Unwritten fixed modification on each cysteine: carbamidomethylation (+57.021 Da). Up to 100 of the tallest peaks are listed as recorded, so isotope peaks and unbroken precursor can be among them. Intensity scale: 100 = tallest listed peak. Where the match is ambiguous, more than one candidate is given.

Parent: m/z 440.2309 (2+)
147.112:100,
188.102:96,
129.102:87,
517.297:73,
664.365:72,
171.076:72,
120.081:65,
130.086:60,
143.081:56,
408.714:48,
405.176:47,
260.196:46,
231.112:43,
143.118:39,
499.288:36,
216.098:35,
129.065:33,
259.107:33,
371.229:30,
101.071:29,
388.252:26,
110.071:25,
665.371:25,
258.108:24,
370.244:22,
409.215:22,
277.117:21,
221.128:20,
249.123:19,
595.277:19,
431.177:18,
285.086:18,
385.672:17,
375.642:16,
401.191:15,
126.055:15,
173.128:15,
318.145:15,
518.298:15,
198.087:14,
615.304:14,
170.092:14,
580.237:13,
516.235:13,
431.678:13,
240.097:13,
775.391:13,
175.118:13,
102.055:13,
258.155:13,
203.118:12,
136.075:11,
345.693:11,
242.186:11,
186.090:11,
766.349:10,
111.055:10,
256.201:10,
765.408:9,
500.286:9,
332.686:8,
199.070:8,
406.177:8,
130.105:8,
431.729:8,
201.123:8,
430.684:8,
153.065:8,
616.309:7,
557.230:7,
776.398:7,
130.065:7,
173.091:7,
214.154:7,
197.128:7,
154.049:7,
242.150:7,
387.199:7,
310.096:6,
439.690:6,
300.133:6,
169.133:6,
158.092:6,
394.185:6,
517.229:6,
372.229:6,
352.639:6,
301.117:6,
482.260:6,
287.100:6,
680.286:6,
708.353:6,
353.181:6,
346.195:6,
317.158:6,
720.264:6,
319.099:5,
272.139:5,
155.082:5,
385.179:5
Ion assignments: 147.112 y1, 188.102 a2, 129.102 y1-H2O, 517.297 y4, 664.365 y5, 120.081 Imm-F, 130.086 y1-NH3, 405.176 internal FEQ, 260.196 y2, 499.288 y4-H2O, 216.098 b2, 371.229 y3-NH3, 101.071 Imm-Q, 388.252 y3, 665.371 y5 13C, 370.244 y3-H2O, 518.298 y4 13C, 198.087 b2-H2O, 102.055 Imm-E, 242.186 y2-H2O, 765.408 y6, 332.686 y5++, 199.070 b2-NH3, 406.177 internal FEQ 13C, 130.105 y1-H2O 13C, 372.229 y3-NH3 13C
Possible sequences:
  NTFEQLK [0.99]
Elemental formula: C39H62N10O13 | Calculated monoisotopic mass: 878.4498 Da | Error: -2.9 ppm | Backbone bonds with an ion: 6 of 6 | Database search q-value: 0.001 | Neutral mass: 878.447 Da | Stretches of unproven order: none

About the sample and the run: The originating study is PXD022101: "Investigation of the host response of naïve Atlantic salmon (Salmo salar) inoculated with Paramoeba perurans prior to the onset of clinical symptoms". Source species: Salmo salar. Sample details: material: blood serum. Protease for the digest: trypsin. Instrument and fragmentation method: Q Exactive, HCD.